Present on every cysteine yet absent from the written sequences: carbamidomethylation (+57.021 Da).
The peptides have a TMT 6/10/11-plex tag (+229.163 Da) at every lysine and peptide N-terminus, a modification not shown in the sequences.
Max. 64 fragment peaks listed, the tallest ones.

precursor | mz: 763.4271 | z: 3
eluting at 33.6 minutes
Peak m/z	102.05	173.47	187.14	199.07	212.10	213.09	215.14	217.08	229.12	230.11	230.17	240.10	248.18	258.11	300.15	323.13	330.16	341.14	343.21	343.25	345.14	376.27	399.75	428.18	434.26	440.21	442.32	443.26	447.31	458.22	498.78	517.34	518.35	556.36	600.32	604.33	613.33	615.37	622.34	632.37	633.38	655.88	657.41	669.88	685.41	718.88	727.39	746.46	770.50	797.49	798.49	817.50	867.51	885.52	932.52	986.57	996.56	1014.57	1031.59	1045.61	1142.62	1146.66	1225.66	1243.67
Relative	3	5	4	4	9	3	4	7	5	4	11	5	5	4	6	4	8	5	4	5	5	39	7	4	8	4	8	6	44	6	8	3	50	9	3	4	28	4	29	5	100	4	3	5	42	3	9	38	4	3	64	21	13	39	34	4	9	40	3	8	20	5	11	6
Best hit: IVNELSEQTLDAIDAAK
Conf.: near certain
Molecular formula: C94[13C]8H172N22[15N]2O34
Mass error: -3.6 ppm
Bond coverage: 16 of 16
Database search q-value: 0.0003
Species: Chaetomium thermophilum
Observed mass: 2287.259 Da
Assignments: 102.05 is immonium E, 187.14 is internal TL-CO, 199.07 is internal SE-H2O, 212.10 is internal QT-H2O, 215.14 is internal TL, 217.08 is internal SE, 229.12 is internal LD, 230.11 is internal QT, 230.17 is intact tag, 240.10 is internal EQ-H2O, 258.11 is internal EQ, 300.15 is internal LDA, 330.16 is internal ELS, 343.25 is b1, 345.14 is internal SEQ, 376.27 is y1, 442.32 is b2, 447.31 is y2, 458.22 is internal LSEQ, 518.35 is y3, 556.36 is b3, 615.37 is y4-H2O, 633.38 is y4, 657.41 is a4, 685.41 is b4, 746.46 is y5, 770.50 is a5, 798.49 is b5, 817.50 is y6, 867.51 is b6-H2O, 885.52 is b6, 932.52 is y7, 986.57 is a7, 996.56 is b7-H2O, 1014.57 is b7, 1045.61 is y8, 1142.62 is b8, 1146.66 is y9, 1225.66 is b9-H2O, 1243.67 is b9

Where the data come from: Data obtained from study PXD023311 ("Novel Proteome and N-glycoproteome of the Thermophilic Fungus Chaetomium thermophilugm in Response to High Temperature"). Biological source: Thermochaetoides thermophila. Sample conditions: strain: CGMCC 3.17990; material: mycelium; medium: CCM medium; time: 3 days growth; temperature: 30, 50 and 55 °C mixed in one TMT set; fraction: 13. The digesting enzyme was trypsin. The spectra come from Q Exactive Plus, and fragmentation was by HCD.